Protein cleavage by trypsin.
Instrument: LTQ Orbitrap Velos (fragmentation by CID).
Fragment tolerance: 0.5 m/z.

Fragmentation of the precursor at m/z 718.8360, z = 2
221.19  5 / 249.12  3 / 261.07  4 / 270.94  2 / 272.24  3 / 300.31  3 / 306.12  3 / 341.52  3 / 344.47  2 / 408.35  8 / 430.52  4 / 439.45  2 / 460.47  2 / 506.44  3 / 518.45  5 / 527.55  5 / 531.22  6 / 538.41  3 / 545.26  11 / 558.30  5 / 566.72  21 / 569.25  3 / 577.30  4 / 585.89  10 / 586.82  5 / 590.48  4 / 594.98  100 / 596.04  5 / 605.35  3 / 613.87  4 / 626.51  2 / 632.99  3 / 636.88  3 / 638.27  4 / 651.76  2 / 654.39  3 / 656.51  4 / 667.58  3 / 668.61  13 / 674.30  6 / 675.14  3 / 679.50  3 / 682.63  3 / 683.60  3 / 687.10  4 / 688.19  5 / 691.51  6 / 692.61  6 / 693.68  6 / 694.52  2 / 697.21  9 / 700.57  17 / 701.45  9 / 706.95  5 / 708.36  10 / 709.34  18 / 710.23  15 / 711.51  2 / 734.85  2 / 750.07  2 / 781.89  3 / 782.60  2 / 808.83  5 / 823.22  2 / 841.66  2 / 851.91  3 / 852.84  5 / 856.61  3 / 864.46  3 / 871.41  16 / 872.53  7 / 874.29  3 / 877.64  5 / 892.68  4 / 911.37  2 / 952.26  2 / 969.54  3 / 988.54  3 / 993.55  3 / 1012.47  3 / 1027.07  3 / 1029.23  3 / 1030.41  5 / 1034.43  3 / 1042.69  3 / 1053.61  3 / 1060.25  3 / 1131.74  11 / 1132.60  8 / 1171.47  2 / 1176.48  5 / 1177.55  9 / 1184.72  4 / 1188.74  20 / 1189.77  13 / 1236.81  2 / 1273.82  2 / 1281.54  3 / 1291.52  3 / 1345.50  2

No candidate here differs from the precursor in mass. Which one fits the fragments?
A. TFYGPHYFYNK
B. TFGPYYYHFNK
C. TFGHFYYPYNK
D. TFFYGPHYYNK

B

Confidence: 0.99
What each peak is: y(3) = 408.35 | y(4) = 545.26 | y(5) = 708.36 | y(6) = 871.41 | y(8) = 1131.74 | y(8) 2+ = 566.72 | y(9) = 1188.74 | y(9) 2+ = 594.98 | y(10) 2+ = 668.61 | b(2) = 249.12 | b(3) = 306.12 | b(9) = 1176.48 | b(6)-H2O = 711.51 | a(2) = 221.19 | y(6) isotope = 872.53 | y(8) isotope = 1132.60 | y(9) isotope = 1189.77